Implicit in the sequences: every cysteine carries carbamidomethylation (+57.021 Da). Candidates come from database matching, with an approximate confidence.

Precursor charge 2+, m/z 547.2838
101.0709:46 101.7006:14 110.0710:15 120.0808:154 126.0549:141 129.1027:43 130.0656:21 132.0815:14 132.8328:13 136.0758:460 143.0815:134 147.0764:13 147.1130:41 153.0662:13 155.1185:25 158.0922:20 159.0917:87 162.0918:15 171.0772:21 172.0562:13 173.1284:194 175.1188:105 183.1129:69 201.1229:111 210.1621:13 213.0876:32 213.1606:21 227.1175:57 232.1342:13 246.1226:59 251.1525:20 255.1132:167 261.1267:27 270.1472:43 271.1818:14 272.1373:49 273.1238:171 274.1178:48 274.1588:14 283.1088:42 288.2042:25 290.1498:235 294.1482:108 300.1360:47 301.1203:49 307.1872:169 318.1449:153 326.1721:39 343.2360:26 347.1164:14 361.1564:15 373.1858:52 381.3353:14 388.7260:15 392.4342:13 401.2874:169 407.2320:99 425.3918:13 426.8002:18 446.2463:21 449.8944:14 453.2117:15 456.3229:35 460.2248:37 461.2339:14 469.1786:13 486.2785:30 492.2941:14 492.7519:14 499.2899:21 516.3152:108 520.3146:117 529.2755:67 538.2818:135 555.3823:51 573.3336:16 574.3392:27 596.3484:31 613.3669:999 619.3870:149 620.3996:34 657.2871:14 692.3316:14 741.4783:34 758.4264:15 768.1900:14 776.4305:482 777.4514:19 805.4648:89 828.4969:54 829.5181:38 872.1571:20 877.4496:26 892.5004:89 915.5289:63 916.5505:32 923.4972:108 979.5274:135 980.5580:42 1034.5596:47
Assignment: [+42.0106]-QFYPDLIR (confident, 99%)
Modified residues: acetylation on the N-terminus
Molecular formula: C52H76N12O14
Theoretical neutral mass: 1092.5604 Da
Precursor mass error: -6.7 ppm
Ions assigned: immonium Q 101.07 | immonium F 120.08 | immonium Y 136.08 | a1+ 143.08 | y1-NH3+ 158.09 | b1+ 171.08 | y1+ 175.12 | internal-PD 213.09 | y2+ 288.20 | a2+ 290.15 | b2-H2O+ 300.14 | b2-NH3+ 301.12 | y5++ 307.19 | b2+ 318.14 | internal-PDL 326.17 | y3+ 401.29 | a3+ 453.21 | y4-NH3+ 499.29 | y4+ 516.32 | parent-H2O++ 538.28 | y5+ 613.37 | y6-H2O+ 758.43 | y6+ 776.43 | y7+ 923.50

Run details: The material is from Homo sapiens. Protease: trypsin. MS2 fragmentation method: HCD.